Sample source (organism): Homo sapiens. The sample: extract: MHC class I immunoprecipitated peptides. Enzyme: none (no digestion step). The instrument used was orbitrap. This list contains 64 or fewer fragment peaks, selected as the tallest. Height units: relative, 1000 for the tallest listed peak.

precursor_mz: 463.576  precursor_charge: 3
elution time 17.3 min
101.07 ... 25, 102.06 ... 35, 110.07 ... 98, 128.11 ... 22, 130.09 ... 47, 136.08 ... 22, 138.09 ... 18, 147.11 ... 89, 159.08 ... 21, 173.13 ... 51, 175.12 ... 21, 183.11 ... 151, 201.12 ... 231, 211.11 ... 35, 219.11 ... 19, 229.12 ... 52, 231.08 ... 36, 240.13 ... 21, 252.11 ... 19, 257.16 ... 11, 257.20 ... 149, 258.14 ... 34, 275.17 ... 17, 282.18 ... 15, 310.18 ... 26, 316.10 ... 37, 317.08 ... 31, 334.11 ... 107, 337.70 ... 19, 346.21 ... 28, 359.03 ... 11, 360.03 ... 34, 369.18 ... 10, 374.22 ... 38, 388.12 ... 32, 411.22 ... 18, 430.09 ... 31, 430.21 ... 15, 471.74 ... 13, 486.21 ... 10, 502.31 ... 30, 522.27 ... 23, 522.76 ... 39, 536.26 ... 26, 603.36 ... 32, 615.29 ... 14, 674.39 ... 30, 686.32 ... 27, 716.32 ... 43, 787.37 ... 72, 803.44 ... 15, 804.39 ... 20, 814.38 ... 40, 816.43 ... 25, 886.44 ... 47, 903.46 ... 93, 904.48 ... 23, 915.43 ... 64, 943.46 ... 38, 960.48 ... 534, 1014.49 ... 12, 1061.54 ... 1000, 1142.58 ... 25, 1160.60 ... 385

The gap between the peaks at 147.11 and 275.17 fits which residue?
Measured gap 128.06 versus residue mass 128.06: a match to glutamine (Q).

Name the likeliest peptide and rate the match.
#1 EVVTGSGRQEAQK	very strong, 99%

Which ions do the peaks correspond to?
imm Q 101.07, a1 102.06, y1-NH3 130.09, y2²⁺ 138.09, y1 147.11, TG internal 159.08, a2 201.12, b2-H2O 211.11, b2 229.12, y2-H2O 257.16, y2-NH3 258.14, y2 275.17, b3-H2O 310.18, y3 346.21, b4-H2O 411.22, y9-H2O²⁺ 471.74, b10²⁺ 522.27, y10-NH3²⁺ 522.76, y7 816.43, y8-NH3 886.44, y8 903.46, y9-NH3 943.46, y9 960.48, y10 1061.54, y11-H2O 1142.58, y11 1160.60

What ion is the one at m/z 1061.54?
m/z 1061.54 is assigned as y10, that is, the last 10 residues (TGSGRQEAQK), charge 1+.

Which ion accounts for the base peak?
The peak at m/z 1061.54 is assigned to y10, which represents the last 10 residues (TGSGRQEAQK), charge 1+.

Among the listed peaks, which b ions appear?
b2 and b10.

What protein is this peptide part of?
Cytoplasmic FMR1-interacting protein 1 (CYFIP1, Q7L576), residues 370 to 382.